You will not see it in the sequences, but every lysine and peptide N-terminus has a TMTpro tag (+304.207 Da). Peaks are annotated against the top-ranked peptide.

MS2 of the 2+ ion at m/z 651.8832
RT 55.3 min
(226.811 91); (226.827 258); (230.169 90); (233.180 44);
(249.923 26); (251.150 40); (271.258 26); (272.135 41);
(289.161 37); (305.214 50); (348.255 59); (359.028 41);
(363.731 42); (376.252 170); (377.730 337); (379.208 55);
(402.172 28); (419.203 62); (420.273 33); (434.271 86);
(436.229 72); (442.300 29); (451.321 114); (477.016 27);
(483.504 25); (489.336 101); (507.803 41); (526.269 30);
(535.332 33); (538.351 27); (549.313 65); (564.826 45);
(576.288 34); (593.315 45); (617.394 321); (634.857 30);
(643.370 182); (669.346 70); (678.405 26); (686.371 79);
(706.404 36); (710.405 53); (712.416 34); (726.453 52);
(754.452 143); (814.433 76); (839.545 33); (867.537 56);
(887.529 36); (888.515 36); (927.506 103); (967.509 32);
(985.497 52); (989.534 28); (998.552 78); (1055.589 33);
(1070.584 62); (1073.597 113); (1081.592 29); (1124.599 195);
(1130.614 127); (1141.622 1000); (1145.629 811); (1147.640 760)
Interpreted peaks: {"289.16": "y2 +NR", "436.23": "y3 +F", "549.31": "y4 +I", "686.37": "y5 +H", "814.43": "y6 +Q", "927.51": "y7 +I", "376.25": "b1 +A", "489.34": "b2 +I", "617.39": "b3 +Q", "754.45": "b4 +H", "377.73": "b4++", "867.54": "b5 +I", "434.27": "b5++", "507.80": "b6++ +F", "564.83": "b7++ +N", "272.14": "y2-NH3", "419.20": "y3-NH3", "669.35": "y5-NH3", "348.26": "a1", "726.45": "a4", "839.55": "a5", "643.37": "precursor-NH3++", "379.21": "internal IQH", "305.21": "cleaved tag"}
Leading candidate: AIQHIFNR (prob. 99%)
Mods: only the fixed ones
Order taken from the database: none

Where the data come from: The sample was digested using trypsin. The mass spectrometer was Orbitrap Fusion Lumos.